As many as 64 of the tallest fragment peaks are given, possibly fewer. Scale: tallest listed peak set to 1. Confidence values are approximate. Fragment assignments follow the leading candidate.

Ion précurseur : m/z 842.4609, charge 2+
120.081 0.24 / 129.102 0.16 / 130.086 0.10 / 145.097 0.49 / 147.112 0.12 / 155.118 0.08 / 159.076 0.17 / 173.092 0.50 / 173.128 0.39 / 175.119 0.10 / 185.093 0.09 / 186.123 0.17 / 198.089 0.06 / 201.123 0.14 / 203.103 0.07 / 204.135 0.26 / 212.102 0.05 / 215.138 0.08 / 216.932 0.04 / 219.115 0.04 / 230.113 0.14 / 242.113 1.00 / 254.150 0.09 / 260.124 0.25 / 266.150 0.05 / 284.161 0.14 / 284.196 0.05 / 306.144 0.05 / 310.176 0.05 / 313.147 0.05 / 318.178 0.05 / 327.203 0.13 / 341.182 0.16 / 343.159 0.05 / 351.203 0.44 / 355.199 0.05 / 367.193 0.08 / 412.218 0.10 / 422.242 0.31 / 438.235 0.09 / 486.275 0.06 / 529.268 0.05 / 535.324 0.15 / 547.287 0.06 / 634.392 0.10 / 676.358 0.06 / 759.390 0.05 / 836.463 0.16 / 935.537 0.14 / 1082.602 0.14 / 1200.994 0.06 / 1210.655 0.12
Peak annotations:
| m/z | ion |
|---|---|
| 242.113 | b3-H2O |
| 173.092 | b2 |
| 145.097 | a2 |
| 351.203 | y3 |
| 173.128 | internal SI-CO |
| 422.242 | y4 |
| 204.135 | y2 |
| 260.124 | b3 |
| 120.081 | imm(F) |
| 159.076 | internal AS |
| 186.123 | y2-H2O |
| 836.463 | y8 |
| 129.102 | y1-H2O |
| 535.324 | y5 |
| 230.113 | internal TGA |
| 935.537 | y9 |
| 201.123 | internal SI |
| 1082.602 | y10 |
| 147.112 | y1 |
| 1210.655 | y12 |
| 634.392 | y6 |
| 130.086 | y1-NH3 |
| 215.138 | internal IT |
| 355.199 | b4-H2O |
| 212.102 | internal TGA-H2O |
| 284.196 | internal VLA |
| 318.178 | internal AFV |
| 219.115 | internal AF |
What it could be:
1. TASITGAFVAMVLAFGK (99%)
Modifications: none
Elemental formula: C78H126N18O21S
Matched intensity: 77%
Backbone bonds with an ion: 12 of 16
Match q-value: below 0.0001
Measured neutral mass: 1682.907 Da
Order not fixed by the main ion series: T1-A2, I4-T5, G6-A7, A10-M11

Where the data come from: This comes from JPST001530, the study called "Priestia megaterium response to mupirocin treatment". Taxon: Priestia megaterium NBRC 15308 = ATCC 14581. Sample conditions: strain: NBRC 15308 (ATCC 14581). The peptides come from proteins digested with trypsin. Mass spectrometer: Q Exactive.